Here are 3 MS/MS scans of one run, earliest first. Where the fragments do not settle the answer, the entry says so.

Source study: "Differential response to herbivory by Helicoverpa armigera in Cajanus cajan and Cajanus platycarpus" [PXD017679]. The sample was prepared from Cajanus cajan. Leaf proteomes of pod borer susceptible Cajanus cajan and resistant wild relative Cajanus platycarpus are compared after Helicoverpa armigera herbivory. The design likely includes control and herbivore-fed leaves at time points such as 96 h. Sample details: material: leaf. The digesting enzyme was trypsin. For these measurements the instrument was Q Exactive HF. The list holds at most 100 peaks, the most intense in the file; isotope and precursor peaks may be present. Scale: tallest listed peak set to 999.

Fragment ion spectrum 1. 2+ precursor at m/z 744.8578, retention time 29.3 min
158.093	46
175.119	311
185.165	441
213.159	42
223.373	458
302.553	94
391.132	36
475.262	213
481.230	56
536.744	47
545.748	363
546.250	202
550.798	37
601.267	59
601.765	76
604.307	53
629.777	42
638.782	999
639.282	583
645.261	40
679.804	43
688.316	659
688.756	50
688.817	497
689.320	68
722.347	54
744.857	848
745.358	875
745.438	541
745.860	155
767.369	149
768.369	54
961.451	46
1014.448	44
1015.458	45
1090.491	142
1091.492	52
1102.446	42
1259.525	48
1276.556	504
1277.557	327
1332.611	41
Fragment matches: 175.119 = y1, 475.262 = y4, 604.307 = y5, 767.369 = y6, 961.451 = y7, 481.230 = y7++, 1090.491 = y8, 545.748 = y8++, 1276.556 = y10, 638.782 = y10++, 688.316 = y11++, 213.159 = b2, 722.347 = b6, 1014.448 = b8, 158.093 = y1-NH3, 536.744 = y8-H2O++, 601.267 = y9-H2O++, 1259.525 = y10-NH3, 629.777 = y10-H2O++, 679.804 = y11-NH3++, 185.165 = a2, 744.857 = parent++, 546.250 = y8++ isotope, 601.765 = y9-H2O++ isotope, 639.282 = y10++ isotope, 688.817 = y11++ isotope, 689.320 = y11++ 2nd isotope, 745.358 = parent++ isotope, 745.860 = parent++ 2nd isotope, 768.369 = y6 isotope, 1015.458 = b8 isotope, 1091.492 = y8 isotope, 1277.557 = y10 isotope
Sequence: IVGEEH[+57.0215]YETAQR
Confidence in the match: 0.75

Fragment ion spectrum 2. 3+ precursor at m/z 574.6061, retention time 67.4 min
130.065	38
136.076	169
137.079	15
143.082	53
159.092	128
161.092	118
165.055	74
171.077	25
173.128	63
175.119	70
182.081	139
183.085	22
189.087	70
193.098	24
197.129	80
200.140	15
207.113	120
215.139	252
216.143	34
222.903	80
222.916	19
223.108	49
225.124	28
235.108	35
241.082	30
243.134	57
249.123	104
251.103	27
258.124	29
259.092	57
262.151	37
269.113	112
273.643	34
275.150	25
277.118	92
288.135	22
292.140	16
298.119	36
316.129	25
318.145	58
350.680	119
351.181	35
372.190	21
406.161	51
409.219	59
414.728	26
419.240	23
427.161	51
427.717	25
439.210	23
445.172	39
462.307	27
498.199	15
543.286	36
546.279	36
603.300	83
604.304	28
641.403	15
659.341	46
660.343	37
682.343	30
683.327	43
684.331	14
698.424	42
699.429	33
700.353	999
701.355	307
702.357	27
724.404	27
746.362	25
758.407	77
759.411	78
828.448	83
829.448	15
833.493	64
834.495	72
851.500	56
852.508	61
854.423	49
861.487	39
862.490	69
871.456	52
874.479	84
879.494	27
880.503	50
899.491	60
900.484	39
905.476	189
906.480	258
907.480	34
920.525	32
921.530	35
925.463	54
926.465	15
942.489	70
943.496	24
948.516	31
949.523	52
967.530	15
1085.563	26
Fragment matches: none
Sequence: unassigned

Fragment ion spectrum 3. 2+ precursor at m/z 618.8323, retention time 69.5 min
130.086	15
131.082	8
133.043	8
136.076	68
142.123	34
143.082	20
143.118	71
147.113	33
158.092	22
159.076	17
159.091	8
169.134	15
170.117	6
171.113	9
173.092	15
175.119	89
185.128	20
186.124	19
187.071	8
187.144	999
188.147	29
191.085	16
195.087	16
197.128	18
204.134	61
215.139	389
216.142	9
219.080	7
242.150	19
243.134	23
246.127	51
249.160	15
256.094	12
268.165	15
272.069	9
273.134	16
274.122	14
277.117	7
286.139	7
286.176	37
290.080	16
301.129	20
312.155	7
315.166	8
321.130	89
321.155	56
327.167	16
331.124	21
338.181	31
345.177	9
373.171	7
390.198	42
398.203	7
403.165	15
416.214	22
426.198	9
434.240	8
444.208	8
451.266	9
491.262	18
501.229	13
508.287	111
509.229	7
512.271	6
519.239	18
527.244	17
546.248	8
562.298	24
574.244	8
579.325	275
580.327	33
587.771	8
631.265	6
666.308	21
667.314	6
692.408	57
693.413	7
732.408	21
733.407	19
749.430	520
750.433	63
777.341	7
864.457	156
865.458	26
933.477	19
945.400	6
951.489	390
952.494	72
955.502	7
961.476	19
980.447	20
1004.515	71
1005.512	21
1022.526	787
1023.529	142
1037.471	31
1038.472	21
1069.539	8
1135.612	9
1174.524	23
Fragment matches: none
Sequence: no confident match